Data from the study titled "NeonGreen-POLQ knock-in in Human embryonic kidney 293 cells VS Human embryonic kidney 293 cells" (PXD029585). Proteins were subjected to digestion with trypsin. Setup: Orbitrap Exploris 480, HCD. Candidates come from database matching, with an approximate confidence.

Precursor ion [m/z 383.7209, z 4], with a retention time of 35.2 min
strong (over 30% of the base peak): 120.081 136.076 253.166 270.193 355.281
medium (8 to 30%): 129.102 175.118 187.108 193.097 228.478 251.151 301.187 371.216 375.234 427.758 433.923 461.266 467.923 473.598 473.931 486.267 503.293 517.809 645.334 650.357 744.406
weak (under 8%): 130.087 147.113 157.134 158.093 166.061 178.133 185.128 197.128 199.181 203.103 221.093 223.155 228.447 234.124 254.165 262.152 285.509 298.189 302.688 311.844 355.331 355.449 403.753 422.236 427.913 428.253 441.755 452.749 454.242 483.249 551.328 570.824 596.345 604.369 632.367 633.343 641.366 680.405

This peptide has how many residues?
It contains 12 residues.

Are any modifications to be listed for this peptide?
Negative.

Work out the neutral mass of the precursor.
That works out to 1530.854 Da: (m/z − 1.00728) × 4.

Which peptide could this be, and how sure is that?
{"LHQRLPHFQLSR": 0.99}

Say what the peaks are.
y1	175.118
y2	262.152
y3	375.234
y4	503.293
y5	650.357
y10 2+	641.366
y10 3+	427.913
y11 3+	473.598
y11 4+	355.449
b2	251.151
b7 2+	441.755
y1-NH3	158.093
y4-NH3	486.267
y5-NH3	633.343
y10-H2O 2+	632.367
a2	223.155
Imm-F	120.081
y11 3+ isotope	473.931